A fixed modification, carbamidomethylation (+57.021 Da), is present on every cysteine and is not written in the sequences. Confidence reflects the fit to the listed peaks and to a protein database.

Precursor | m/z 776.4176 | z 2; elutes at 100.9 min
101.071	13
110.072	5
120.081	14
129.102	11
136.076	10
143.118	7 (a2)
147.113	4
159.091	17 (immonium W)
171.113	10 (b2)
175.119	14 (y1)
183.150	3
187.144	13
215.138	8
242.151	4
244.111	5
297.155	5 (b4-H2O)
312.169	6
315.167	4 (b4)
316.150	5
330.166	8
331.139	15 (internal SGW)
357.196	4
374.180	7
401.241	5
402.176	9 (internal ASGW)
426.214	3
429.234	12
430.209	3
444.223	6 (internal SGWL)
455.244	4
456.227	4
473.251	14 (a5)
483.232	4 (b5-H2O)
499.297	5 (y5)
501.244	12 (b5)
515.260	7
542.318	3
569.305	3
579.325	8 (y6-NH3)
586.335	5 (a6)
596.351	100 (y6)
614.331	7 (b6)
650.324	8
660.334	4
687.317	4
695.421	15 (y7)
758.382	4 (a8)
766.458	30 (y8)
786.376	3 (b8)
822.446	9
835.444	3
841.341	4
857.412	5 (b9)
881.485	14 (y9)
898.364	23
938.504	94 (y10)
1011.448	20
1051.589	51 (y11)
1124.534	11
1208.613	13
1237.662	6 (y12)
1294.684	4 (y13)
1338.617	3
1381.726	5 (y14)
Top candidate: VASGWLGDAVPGPVAR
Estimated confidence: almost certain
Mods: none
Formula: C70H110N20O20
Error: +0.1 ppm
Cleavages seen: 11 of 15
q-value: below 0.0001
Precursor neutral mass: 1550.821 Da

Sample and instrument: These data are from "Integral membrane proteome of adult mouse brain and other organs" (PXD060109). Organism(s): Mus musculus. Sample conditions: genotype: wild type; material: kidney; extract: integral membrane fraction (carbonate-extracted); time: adult. The proteins had been digested by trypsin.